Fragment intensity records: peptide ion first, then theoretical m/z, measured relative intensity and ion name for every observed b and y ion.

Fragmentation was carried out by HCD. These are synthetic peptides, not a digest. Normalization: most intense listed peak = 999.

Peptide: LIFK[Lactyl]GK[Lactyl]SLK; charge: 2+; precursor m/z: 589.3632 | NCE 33
```
peak(147.113, 110) <y1>
peak(227.175, 246) <b2>
peak(260.197, 50) <y2>
peak(347.229, 91) <y3>
peak(374.244, 18) <b3>
peak(402.745, 23) <y6^2>
peak(476.279, 278) <y7^2>
peak(516.310, 55) <b8^2>
peak(532.821, 28) <y8^2>
peak(547.345, 54) <y4>
peak(604.366, 575) <y5>
peak(804.483, 333) <y6>
peak(951.551, 999) <y7>
peak(1064.635, 93) <y8>
```

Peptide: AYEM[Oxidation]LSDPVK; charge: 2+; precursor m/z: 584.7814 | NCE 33
```
peak(147.113, 556) <y1>
peak(235.108, 403) <b2>
peak(246.181, 63) <y2>
peak(343.234, 999) <y3>
peak(364.150, 115) <b3>
peak(458.261, 265) <y4>
peak(511.186, 69) <b4>
peak(545.293, 426) <y5>
peak(549.263, 45) <y9^2>
peak(624.270, 21) <b5>
peak(658.377, 472) <y6>
peak(805.412, 381) <y7>
peak(934.455, 436) <y8>
peak(1097.518, 15) <y9>
```

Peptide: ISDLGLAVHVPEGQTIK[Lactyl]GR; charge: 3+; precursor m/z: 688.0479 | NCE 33
```
peak(175.119, 145) <y1>
peak(201.123, 123) <b2>
peak(232.140, 28) <y2>
peak(316.150, 162) <b3>
peak(429.234, 15) <b4>
peak(432.257, 237) <y3>
peak(486.256, 27) <b5>
peak(529.285, 90) <y9^2>
peak(545.341, 135) <y4>
peak(599.340, 59) <b6>
peak(646.388, 54) <y5>
peak(647.349, 34) <y11^2>
peak(696.883, 14) <y12^2>
peak(732.402, 26) <y13^2>
peak(817.455, 65) <y15^2>
peak(831.468, 79) <y7>
peak(873.997, 33) <y16^2>
peak(906.504, 18) <b9>
peak(931.510, 79) <y17^2>
peak(960.511, 51) <y8>
peak(975.026, 98) <y18^2>
peak(1005.573, 13) <b10>
peak(1057.564, 999) <y9>
peak(1156.632, 171) <y10>
peak(1293.691, 125) <y11>
peak(1392.759, 30) <y12>
peak(1463.797, 19) <y13>
```

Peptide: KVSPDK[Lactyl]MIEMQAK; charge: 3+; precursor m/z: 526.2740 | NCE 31
```
peak(147.113, 810) <y1>
peak(218.150, 168) <y2>
peak(228.171, 104) <b2>
peak(264.145, 25) <b5^2>
peak(315.203, 221) <b3>
peak(360.191, 74) <y6^2>
peak(364.203, 132) <b6^2>
peak(412.255, 11) <b4>
peak(425.712, 133) <y7^2>
peak(429.723, 39) <b7^2>
peak(477.249, 481) <y4>
peak(486.265, 133) <b8^2>
peak(527.282, 999) <b5>
peak(583.283, 613) <y9^2>
peak(606.292, 592) <y5>
peak(631.810, 18) <y10^2>
peak(719.376, 355) <y6>
peak(724.860, 28) <y12^2>
peak(727.398, 266) <b6>
peak(850.416, 174) <y7>
peak(858.439, 231) <b7>
peak(1100.566, 8) <b9>
peak(1262.612, 10) <y10>
```

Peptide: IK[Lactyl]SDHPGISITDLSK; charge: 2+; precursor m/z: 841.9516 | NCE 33
```
peak(147.113, 264) <y1>
peak(234.145, 521) <y2>
peak(314.207, 312) <b2>
peak(347.229, 262) <y3>
peak(401.239, 80) <b3>
peak(460.745, 31) <b8^2>
peak(462.256, 124) <y4>
peak(504.261, 60) <b9^2>
peak(515.793, 24) <y10^2>
peak(516.266, 116) <b4>
peak(560.803, 18) <b10^2>
peak(563.304, 186) <y5>
peak(584.322, 55) <y11^2>
peak(611.327, 19) <b11^2>
peak(641.836, 17) <y12^2>
peak(653.325, 456) <b5>
peak(668.841, 190) <b12^2>
peak(676.388, 43) <y6>
peak(685.352, 143) <y13^2>
peak(750.378, 28) <b6>
peak(763.420, 136) <y7>
peak(785.410, 202) <y14^2>
peak(807.400, 111) <b7>
peak(876.504, 36) <y8>
peak(920.484, 163) <b8>
peak(933.525, 128) <y9>
peak(1007.516, 128) <b9>
peak(1030.578, 999) <y10>
peak(1120.600, 114) <b10>
peak(1167.637, 105) <y11>
peak(1221.647, 31) <b11>
peak(1282.664, 44) <y12>
peak(1336.674, 503) <b12>
peak(1369.696, 343) <y13>
peak(1449.758, 164) <b13>
peak(1536.790, 70) <b14>
peak(1569.812, 19) <y14>
```

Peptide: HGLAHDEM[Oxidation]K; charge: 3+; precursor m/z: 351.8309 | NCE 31
```
peak(147.113, 224) <y1>
peak(195.088, 226) <b2>
peak(258.638, 319) <b5^2>
peak(294.148, 212) <y2>
peak(308.172, 327) <b3>
peak(316.151, 625) <b6^2>
peak(338.142, 132) <y5^2>
peak(373.661, 209) <y6^2>
peak(379.209, 999) <b4>
peak(380.672, 792) <b7^2>
peak(423.191, 92) <y3>
peak(430.203, 27) <y7^2>
peak(454.190, 103) <b8^2>
peak(458.713, 22) <y8^2>
peak(516.268, 61) <b5>
peak(538.218, 204) <y4>
peak(631.295, 44) <b6>
peak(675.277, 95) <y5>
peak(746.314, 52) <y6>
peak(760.337, 27) <b7>
```

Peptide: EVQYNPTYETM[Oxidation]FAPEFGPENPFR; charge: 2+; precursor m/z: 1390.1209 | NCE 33
```
peak(175.119, 93) <y1>
peak(357.177, 240) <b3>
peak(419.240, 120) <y3>
peak(520.240, 62) <b4>
peak(533.283, 133) <y4>
peak(634.283, 70) <b5>
peak(816.400, 219) <y7>
peak(963.468, 150) <y8>
peak(1073.483, 74) <y18^2>
peak(1092.511, 63) <y9>
peak(1189.564, 999) <y10>
peak(1260.601, 283) <y11>
peak(1407.669, 168) <y12>
```

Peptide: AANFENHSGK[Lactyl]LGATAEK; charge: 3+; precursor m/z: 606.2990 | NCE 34
```
peak(143.081, 581) <b2>
peak(147.113, 317) <y1>
peak(257.124, 246) <b3>
peak(276.155, 254) <y2>
peak(345.195, 18) <y7^2>
peak(347.193, 263) <y3>
peak(404.193, 26) <b4>
peak(448.240, 277) <y4>
peak(519.277, 157) <y5>
peak(564.757, 21) <b10^2>
peak(576.299, 999) <y6>
peak(585.809, 276) <y11^2>
peak(642.831, 230) <y12^2>
peak(689.383, 458) <y7>
peak(707.352, 259) <y13^2>
peak(780.886, 419) <y14^2>
peak(837.908, 389) <y15^2>
peak(871.369, 20) <b8>
peak(873.426, 91) <y16^2>
peak(889.499, 64) <y8>
peak(928.391, 115) <b9>
peak(946.520, 302) <y9>
peak(1033.552, 585) <y10>
peak(1128.507, 70) <b10>
peak(1170.611, 125) <y11>
peak(1284.654, 73) <y12>
peak(1413.697, 30) <y13>
```

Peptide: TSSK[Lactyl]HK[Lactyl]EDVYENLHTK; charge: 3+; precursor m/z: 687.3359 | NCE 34
```
peak(147.113, 514) <y1>
peak(189.087, 510) <b2>
peak(248.160, 508) <y2>
peak(385.219, 577) <y3>
peak(407.209, 169) <b6^2>
peak(452.730, 191) <y7^2>
peak(471.730, 188) <b7^2>
peak(498.303, 327) <y4>
peak(529.243, 704) <b8^2>
peak(612.346, 638) <y5>
peak(741.389, 981) <y6>
peak(792.886, 320) <y12^2>
peak(813.410, 313) <b6>
peak(904.452, 999) <y7>
peak(936.460, 265) <y14^2>
peak(942.453, 195) <b7>
peak(957.447, 223) <b15^2>
peak(1057.480, 799) <b8>
peak(1118.548, 256) <y9>
peak(1156.548, 445) <b9>
peak(1247.590, 281) <y10>
peak(1447.706, 170) <y11>
```

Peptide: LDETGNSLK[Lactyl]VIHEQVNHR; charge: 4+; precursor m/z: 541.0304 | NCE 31
```
peak(175.119, 999) <y1>
peak(229.118, 636) <b2>
peak(312.178, 163) <y2>
peak(344.849, 77) <y8^3>
peak(377.872, 148) <y9^3>
peak(444.577, 194) <y10^3>
peak(460.228, 409) <y7^2>
peak(482.272, 128) <y11^3>
peak(511.283, 106) <y12^3>
peak(516.230, 104) <b5>
peak(516.770, 548) <y8^2>
peak(525.289, 120) <y4>
peak(566.305, 759) <y9^2>
peak(617.315, 25) <b16^3>
peak(666.363, 943) <y10^2>
peak(717.305, 19) <b7>
peak(722.905, 416) <y11^2>
peak(766.421, 107) <y12^2>
peak(782.390, 241) <y6>
peak(830.389, 27) <b8>
peak(851.953, 228) <y14^2>
peak(919.449, 249) <y7>
peak(1032.533, 62) <y8>
```

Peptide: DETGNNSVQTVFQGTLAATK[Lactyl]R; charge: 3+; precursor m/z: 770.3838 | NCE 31
```
peak(175.119, 347) <y1>
peak(245.077, 346) <b2>
peak(274.164, 9) <y4^2>
peak(346.124, 74) <b3>
peak(366.224, 22) <y6^2>
peak(375.235, 134) <y2>
peak(416.748, 9) <y7^2>
peak(445.259, 33) <y8^2>
peak(476.283, 298) <y3>
peak(509.288, 27) <y9^2>
peak(517.189, 45) <b5>
peak(547.320, 794) <y4>
peak(582.822, 71) <y10^2>
peak(618.357, 999) <y5>
peak(631.232, 32) <b6>
peak(718.264, 93) <b7>
peak(731.441, 345) <y6>
peak(796.444, 8) <y14^2>
peak(817.332, 58) <b8>
peak(832.489, 232) <y7>
peak(889.510, 807) <y8>
peak(945.391, 16) <b9>
peak(1017.569, 223) <y9>
peak(1046.438, 89) <b10>
peak(1145.507, 38) <b11>
peak(1164.637, 298) <y10>
peak(1263.706, 6) <y11>
peak(1292.575, 5) <b12>
peak(1364.753, 4) <y12>
peak(1492.812, 31) <y13>
peak(1678.912, 2) <y15>
```

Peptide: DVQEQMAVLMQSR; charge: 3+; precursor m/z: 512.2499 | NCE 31
```
peak(175.119, 991) <y1>
peak(215.103, 265) <b2>
peak(261.129, 129) <y4^2>
peak(262.151, 231) <y2>
peak(317.671, 18) <y5^2>
peak(343.161, 212) <b3>
peak(367.205, 77) <y6^2>
peak(390.210, 504) <y3>
peak(472.204, 126) <b4>
peak(521.250, 999) <y4>
peak(600.262, 255) <b5>
peak(634.334, 884) <y5>
peak(731.303, 227) <b6>
peak(733.403, 470) <y6>
peak(802.340, 81) <b7>
peak(804.440, 171) <y7>
peak(901.408, 42) <b8>
peak(935.480, 68) <y8>
peak(1014.492, 15) <b9>
peak(1063.539, 61) <y9>
peak(1192.581, 3) <y10>
```

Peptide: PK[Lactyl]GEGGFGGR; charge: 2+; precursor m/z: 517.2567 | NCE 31
```
peak(175.119, 890) <y1>
peak(232.140, 16) <y2>
peak(289.162, 26) <y3>
peak(298.176, 430) <b2>
peak(355.198, 98) <b3>
peak(373.179, 116) <b7^2>
peak(430.201, 6) <b9^2>
peak(436.230, 26) <y4>
peak(468.730, 139) <y9^2>
peak(484.240, 79) <b4>
peak(493.252, 56) <y5>
peak(541.262, 3) <b5>
peak(550.273, 254) <y6>
peak(598.283, 11) <b6>
peak(679.316, 73) <y7>
peak(736.337, 999) <y8>
peak(745.352, 348) <b7>
peak(936.453, 395) <y9>
```